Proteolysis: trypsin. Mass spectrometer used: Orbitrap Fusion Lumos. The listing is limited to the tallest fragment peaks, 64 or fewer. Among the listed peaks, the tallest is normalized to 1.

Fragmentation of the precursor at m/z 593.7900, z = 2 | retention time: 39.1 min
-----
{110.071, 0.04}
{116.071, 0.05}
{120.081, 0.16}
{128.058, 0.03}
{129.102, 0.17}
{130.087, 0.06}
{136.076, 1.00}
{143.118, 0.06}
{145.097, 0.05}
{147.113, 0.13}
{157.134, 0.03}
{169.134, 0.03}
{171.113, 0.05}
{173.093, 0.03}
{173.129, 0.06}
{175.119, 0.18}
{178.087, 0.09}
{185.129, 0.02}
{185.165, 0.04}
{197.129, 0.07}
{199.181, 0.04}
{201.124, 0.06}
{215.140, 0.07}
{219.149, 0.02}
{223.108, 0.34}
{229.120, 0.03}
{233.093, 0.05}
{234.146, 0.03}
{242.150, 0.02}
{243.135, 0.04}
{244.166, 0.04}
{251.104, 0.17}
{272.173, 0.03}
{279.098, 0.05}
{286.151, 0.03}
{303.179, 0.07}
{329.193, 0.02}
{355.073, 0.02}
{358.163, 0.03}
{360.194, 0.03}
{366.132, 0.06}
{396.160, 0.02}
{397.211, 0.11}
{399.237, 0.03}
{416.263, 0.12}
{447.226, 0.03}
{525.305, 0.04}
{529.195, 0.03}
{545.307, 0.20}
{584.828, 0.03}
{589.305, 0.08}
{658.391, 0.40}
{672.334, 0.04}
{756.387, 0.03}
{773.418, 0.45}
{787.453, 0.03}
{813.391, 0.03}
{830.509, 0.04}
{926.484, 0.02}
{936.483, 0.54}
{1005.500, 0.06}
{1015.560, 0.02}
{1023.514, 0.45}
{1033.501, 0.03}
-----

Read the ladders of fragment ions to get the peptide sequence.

Precursor m/z 593.7900 at 2+ works out to 1185.565 Da neutral mass.

The y-ion series, read from the C-terminus, with a start of 19.018 (water plus a proton):
y1 175.119: +156.101 = R
y2 303.179: +128.060 = Q
y3 416.263: +113.084 = L/I
y4 545.307: +129.044 = E
y5 658.391: +113.084 = L/I
y6 773.418: +115.027 = tentatively D
y7 936.483: +163.065 = Y
y8 1023.514: +87.031 = S
Interval from the last y ion to the full peptide (MH+): 163.06 = Y

The b series is read from the N-terminus and starts from a proton (1.007):
b2 251.104: +250.097 = a gap consistent with C + F, or S + Y
b4 529.195: +278.091 = a gap consistent with D + Y, or F + M, or M + M(+15.99)

From these steps alone: YSY[115.027]LELQR. L = Leu or Ile.

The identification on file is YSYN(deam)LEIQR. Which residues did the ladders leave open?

- N(deam): calculated 115.027, observed 115.027
Total: 1185.567 Da calculated, 1185.565 Da from the precursor.

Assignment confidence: very high, 99%
Fragment matches: Y immonium at 136.076, y1 at 175.119, internal-N(deam)L-CO at 201.124, internal-LE-CO at 215.140, a2 at 223.108, internal-N(deam)L at 229.120, b2-H2O at 233.093, internal-IQ at 242.150, internal-LE at 243.135, b2 at 251.104, internal-YN(deam) at 279.098, y2-NH3 at 286.151, y2 at 303.179, internal-N(deam)LE at 358.163, internal-SYN(deam) at 366.132, b3-H2O at 396.160, y3-NH3 at 399.237, y3 at 416.263, b4 at 529.195, y4 at 545.307, y5 at 658.391, y6-NH3 at 756.387, y6 at 773.418, y7 at 936.483, y8-H2O at 1005.500, y8 at 1023.514